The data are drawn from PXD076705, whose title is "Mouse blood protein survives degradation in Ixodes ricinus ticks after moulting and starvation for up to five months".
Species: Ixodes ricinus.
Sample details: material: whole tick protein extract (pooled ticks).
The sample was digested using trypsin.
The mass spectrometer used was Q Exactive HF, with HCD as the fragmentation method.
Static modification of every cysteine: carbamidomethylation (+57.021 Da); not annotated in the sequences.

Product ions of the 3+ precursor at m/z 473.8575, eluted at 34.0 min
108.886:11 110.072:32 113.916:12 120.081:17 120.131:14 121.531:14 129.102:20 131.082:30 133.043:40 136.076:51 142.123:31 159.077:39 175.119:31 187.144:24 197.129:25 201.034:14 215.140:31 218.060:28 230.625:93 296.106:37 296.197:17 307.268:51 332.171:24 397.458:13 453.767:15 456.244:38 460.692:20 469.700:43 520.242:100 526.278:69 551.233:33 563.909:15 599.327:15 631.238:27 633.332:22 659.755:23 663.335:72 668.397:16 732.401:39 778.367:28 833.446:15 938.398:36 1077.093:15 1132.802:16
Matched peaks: [(175.119, "y1"), (526.278, "y4"), (663.335, "y5"), (332.171, "y5^2"), (778.367, "y6"), (938.398, "y7"), (469.700, "y7^2"), (551.233, "y8^2"), (631.238, "y9^2"), (659.755, "y10^2"), (159.077, "b2"), (460.692, "y7-18^2"), (131.082, "a2"), (218.060, "int(GC)"), (110.072, "imm. H"), (120.081, "imm. F"), (133.043, "imm. C(cam)"), (136.076, "imm. Y")]
Best hit: TGCYCDHGFFR
ID confidence: confident
Molecular formula: C61H82N18O18S2
Calculated monoisotopic mass: 1418.5496 Da
Error: +0.8 ppm
Explained intensity: 47%
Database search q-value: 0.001
Measured neutral mass: 1418.551 Da